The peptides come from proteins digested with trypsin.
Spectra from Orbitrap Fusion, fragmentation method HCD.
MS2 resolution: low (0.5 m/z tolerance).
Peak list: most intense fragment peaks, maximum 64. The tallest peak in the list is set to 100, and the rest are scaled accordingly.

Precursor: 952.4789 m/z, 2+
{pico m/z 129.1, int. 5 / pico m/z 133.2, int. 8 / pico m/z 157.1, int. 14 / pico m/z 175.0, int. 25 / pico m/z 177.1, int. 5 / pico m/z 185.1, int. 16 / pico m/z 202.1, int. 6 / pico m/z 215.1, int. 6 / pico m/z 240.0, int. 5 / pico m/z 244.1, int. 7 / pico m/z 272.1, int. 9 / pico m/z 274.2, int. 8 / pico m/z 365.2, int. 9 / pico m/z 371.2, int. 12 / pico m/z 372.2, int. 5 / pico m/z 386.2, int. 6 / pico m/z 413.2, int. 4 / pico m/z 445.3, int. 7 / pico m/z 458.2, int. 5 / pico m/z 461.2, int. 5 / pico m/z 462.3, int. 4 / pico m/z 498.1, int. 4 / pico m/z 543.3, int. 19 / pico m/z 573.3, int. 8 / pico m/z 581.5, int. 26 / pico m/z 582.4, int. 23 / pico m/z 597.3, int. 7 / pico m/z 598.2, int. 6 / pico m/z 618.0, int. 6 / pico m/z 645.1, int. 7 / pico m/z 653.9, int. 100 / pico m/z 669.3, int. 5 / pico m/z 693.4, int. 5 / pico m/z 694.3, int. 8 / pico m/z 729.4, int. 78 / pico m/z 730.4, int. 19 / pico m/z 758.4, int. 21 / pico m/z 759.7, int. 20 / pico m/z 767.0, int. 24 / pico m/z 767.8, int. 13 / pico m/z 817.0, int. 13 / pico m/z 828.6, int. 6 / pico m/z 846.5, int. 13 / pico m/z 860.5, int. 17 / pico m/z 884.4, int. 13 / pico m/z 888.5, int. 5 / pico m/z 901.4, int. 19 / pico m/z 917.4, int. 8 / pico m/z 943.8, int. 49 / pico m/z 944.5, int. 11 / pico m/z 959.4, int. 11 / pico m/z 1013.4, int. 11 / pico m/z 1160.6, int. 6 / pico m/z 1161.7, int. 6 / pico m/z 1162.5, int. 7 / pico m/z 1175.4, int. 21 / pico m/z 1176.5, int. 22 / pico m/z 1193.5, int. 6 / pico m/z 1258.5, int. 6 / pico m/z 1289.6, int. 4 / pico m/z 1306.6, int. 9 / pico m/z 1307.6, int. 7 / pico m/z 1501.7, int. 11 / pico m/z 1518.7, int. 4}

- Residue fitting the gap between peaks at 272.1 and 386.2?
  The two peaks differ by 114.1; this matches asparagine (N), residue mass 114.0.

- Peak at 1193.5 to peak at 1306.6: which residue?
  The distance between the peaks is 113.1, which fits the residue mass of leucine or isoleucine (L/I), 113.1.

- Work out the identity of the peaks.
  175.0 -> y1 | 274.2 -> y2 | 543.3 -> y4 | 729.4 -> y6 | 901.4 -> y8 | 1193.5 -> y10 | 597.3 -> y10²⁺ | 1306.6 -> y11 | 653.9 -> y11²⁺ | 1518.7 -> y13 | 759.7 -> y13²⁺ | 817.0 -> y14²⁺ | 860.5 -> y15²⁺ | 917.4 -> y16²⁺ | 185.1 -> b2 | 272.1 -> b3 | 386.2 -> b4 | 598.2 -> b6 | 1175.4 -> b11 | 413.2 -> y3-NH3 | 884.4 -> y8-NH3 | 1013.4 -> y9-NH3 | 1176.5 -> y10-NH3 | 1289.6 -> y11-NH3 | 1501.7 -> y13-NH3 | 693.4 -> b7-H2O | 694.3 -> b7-NH3 | 244.1 -> a3 | 157.1 -> a2 or y1-H2O | 943.8 -> precursor-H2O²⁺ | 730.4 -> y6 isotope | 1307.6 -> y11 isotope

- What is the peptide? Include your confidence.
  ALSNPDLYEGDGELRVR [99%]

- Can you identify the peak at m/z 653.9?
  The peak at m/z 653.9 is assigned to y11²⁺, which represents the last 11 residues (LYEGDGELRVR), charge 2+.